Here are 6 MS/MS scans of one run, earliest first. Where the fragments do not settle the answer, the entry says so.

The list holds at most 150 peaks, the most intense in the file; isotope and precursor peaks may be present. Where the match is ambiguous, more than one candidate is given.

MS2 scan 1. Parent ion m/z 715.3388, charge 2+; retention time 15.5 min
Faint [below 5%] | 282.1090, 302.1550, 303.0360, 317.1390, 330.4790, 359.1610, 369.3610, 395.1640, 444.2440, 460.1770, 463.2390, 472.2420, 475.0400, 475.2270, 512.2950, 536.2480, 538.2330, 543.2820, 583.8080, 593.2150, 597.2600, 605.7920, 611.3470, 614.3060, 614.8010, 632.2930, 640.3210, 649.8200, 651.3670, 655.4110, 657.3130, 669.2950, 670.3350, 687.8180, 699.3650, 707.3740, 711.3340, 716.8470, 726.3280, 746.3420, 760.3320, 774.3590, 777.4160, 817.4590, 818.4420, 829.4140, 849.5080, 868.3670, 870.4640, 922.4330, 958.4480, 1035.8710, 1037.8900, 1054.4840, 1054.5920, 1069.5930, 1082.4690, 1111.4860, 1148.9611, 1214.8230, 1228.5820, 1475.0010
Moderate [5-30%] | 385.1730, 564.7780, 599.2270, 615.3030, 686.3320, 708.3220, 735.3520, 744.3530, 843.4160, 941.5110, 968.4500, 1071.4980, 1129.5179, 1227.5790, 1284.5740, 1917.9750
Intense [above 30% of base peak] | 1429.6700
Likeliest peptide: AMVGNNVSH(+57.02)AMNK
Probability: 0.70
Annotation: b3 (302.16), y4 (463.24), b9-18^2 (475.23), y9^2 (536.25), y11-17^2 (605.79), y11^2 (614.31), y5 (657.31), b7-17 (669.30), b7 (686.33), y6-18 (726.33), y6 (744.35), y7 (843.42), y9-17 (1054.48), y9 (1071.50), y10-17 (1111.49), y11 (1227.58), y11+i (1228.58), prec (1429.67)

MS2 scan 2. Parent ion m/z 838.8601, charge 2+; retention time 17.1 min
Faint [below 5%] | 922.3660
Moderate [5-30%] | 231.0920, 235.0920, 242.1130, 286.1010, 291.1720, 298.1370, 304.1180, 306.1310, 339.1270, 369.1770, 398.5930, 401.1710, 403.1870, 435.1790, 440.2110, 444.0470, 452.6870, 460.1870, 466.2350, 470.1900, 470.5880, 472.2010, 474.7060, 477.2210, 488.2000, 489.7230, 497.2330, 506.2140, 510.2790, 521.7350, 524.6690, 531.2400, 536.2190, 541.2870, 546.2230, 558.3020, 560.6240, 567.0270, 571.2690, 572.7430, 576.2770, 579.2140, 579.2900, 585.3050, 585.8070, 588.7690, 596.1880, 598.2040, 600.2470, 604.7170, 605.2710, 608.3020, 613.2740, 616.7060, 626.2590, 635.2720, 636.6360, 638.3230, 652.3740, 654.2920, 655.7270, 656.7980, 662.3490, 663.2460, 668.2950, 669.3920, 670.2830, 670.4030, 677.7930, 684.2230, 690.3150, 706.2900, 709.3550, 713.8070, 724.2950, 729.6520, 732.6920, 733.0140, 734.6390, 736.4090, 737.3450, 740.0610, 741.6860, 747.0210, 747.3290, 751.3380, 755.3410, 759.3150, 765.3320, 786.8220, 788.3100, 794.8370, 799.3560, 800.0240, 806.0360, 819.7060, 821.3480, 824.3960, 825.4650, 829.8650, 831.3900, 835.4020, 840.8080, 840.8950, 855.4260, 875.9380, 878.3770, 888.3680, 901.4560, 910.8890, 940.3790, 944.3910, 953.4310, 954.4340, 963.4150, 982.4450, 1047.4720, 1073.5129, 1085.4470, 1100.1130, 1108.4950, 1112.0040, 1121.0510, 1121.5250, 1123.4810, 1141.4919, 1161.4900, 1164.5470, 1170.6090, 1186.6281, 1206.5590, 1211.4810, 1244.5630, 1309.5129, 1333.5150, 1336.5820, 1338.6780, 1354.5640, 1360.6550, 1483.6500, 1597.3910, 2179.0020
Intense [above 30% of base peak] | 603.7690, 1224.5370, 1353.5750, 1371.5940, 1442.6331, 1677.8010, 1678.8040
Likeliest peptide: APEAPAAESESTTEASE
Probability: 0.99
Mods: none
Annotation: y2 (235.09), b3 (298.14), y3 (306.13), b4 (369.18), y4 (435.18), b5 (466.24), y5 (536.22), b7 (608.30), y7-18 (706.29), a8 (709.36), y7 (724.30), b8 (737.35), prec-18^2 (829.87), y9-18 (922.37), y9 (940.38), b10 (953.43), b10+i (954.43), b12-18 (1123.48), b12 (1141.49), y12 (1211.48), b13-18 (1224.54), b14-18 (1353.58), b14 (1371.59), b15 (1442.63)

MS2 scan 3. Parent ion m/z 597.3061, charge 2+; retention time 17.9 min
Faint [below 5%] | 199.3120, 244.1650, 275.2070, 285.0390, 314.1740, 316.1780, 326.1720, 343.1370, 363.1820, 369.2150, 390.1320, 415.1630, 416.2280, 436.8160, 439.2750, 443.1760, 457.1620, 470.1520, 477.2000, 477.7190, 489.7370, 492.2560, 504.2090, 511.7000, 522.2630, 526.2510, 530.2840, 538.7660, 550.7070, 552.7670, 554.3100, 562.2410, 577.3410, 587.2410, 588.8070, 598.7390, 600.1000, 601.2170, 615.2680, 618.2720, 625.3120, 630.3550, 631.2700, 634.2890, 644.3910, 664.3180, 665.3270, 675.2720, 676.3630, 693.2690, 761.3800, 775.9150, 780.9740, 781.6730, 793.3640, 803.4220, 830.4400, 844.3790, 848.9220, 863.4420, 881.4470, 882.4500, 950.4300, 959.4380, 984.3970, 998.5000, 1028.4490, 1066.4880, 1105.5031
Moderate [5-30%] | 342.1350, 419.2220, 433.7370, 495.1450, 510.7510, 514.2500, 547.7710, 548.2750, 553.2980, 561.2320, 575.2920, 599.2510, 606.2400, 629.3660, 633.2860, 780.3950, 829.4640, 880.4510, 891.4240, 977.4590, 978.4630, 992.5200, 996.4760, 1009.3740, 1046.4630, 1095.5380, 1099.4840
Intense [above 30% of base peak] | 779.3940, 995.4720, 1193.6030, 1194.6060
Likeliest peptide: VVDTPEDYKK
Probability: 0.99
Mods: none
Annotation: y2 (275.21), b3 (314.17), internal-DTPE (443.18), y9-18^2 (538.77), y9^2 (547.77), y4 (553.30), internal-PEDYK (633.29), internal-PEDYK+i (634.29), y5-18 (664.32), y5-18+i (665.33), y6-18 (761.38), y6 (779.39), y6+i (780.40), y7 (880.45), y7+i (881.45), y7+2i (882.45), y8-18 (977.46), y8 (995.47), y8+i (996.48), prec (1193.60), prec+i (1194.61)

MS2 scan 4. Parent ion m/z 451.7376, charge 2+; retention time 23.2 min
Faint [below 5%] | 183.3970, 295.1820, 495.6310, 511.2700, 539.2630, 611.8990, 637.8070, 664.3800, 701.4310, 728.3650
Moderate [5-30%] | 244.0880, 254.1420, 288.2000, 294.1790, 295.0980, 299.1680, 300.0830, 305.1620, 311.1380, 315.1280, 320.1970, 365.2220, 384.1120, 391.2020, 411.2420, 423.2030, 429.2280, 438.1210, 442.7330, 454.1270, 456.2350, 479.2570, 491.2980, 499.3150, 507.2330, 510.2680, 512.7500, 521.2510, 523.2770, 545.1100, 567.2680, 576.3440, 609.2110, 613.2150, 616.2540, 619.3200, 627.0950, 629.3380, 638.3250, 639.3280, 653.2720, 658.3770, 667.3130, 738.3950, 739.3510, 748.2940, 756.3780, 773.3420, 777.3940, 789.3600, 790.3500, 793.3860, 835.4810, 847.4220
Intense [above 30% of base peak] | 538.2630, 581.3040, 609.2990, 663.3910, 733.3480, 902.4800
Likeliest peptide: QE(-18.01)ALNAFK
Probability: 0.85
Mods: dehydration on E2
Annotation: y2 (294.18), b3 (311.14), y3 (365.22), prec-18^2 (442.73), y4 (479.26), a5 (510.27), a5+i (511.27), b5 (538.26), b5+i (539.26), a6 (581.30), b6 (609.30), y6 (663.39), b7-17 (739.35), b7 (756.38), prec (902.48)

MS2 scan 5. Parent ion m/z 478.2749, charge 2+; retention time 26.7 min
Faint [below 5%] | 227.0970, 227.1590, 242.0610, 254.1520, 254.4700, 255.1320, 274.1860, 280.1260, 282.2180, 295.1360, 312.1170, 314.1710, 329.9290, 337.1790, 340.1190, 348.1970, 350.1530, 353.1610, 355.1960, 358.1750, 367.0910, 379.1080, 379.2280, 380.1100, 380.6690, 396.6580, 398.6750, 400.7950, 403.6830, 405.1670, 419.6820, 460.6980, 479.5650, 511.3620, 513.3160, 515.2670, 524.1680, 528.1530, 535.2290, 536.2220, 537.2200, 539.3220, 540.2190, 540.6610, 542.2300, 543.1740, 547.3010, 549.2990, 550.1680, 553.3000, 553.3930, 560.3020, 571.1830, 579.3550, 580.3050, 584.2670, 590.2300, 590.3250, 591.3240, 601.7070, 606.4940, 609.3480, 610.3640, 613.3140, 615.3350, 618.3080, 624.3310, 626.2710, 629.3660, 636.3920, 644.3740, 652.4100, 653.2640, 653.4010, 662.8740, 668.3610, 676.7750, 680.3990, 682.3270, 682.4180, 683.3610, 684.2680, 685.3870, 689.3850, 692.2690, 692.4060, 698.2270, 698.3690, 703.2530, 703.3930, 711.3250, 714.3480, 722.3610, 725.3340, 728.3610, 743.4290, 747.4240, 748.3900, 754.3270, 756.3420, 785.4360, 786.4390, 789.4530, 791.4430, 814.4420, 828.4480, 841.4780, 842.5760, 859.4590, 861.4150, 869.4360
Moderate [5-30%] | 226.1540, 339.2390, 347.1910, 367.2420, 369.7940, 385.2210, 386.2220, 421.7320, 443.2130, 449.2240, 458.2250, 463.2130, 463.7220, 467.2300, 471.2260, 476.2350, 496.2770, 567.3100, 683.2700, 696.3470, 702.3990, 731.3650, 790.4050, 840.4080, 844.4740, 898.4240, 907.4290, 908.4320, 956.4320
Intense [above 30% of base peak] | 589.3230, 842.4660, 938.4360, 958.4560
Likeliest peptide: IGT(-18.01)ILEAEK
Probability: 0.90
Mods: dehydration on T3
Annotation: a3 (226.15), a3+i (227.16), b3 (254.15), internal-LEA (314.17), y3 (347.19), y3+i (348.20), y8^2 (421.73), internal-LEAE (443.21), y4-18 (458.23), y4 (476.24), y5 (589.32), y5+i (590.33), y5+2i (591.32), b7 (680.40), y6-17 (685.39), y6 (702.40), y7 (785.44), y7+i (786.44), b8-18 (791.44), y8 (842.47)

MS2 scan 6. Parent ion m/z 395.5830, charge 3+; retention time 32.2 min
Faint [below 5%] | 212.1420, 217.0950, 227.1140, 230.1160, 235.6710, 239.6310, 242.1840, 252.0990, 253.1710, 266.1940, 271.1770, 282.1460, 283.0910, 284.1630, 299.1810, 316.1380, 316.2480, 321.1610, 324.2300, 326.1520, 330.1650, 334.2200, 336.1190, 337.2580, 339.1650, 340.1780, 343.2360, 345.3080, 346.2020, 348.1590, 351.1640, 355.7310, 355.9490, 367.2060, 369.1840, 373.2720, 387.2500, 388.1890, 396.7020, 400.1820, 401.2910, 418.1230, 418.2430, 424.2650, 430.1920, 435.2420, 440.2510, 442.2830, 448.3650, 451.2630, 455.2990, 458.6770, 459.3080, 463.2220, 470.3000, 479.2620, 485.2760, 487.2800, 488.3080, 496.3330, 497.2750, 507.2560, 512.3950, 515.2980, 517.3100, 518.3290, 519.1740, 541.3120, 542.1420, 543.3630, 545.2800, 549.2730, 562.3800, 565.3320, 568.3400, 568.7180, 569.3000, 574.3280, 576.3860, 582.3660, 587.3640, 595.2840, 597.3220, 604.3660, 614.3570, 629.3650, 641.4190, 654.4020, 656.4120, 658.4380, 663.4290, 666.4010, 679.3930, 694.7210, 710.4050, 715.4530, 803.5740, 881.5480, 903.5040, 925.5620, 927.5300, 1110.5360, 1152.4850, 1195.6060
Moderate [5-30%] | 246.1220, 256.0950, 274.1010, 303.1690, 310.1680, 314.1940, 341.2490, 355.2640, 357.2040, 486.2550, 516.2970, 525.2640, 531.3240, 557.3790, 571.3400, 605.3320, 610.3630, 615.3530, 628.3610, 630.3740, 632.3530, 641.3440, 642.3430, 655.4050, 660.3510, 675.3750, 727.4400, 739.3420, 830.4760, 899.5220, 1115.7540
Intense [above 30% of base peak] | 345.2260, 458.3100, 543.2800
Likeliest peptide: LKLN(+0.98)GTVIVAR
Probability: 0.98
Mods: deamidation on N4
Annotation: b2 (242.18), b3-18 (337.26), y3 (345.23), y4 (458.31), b4 (470.30), y5 (557.38), b6-18 (610.36), b6 (628.36), b6+i (629.37), y6 (658.44), b7-17 (710.41), y7 (715.45), b7 (727.44), y8 (830.48), y9-18 (925.56)

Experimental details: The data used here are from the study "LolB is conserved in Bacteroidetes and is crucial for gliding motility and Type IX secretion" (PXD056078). The material is from Flavobacterium johnsoniae. Protease: trypsin. Analysis was carried out on timsTOF Pro.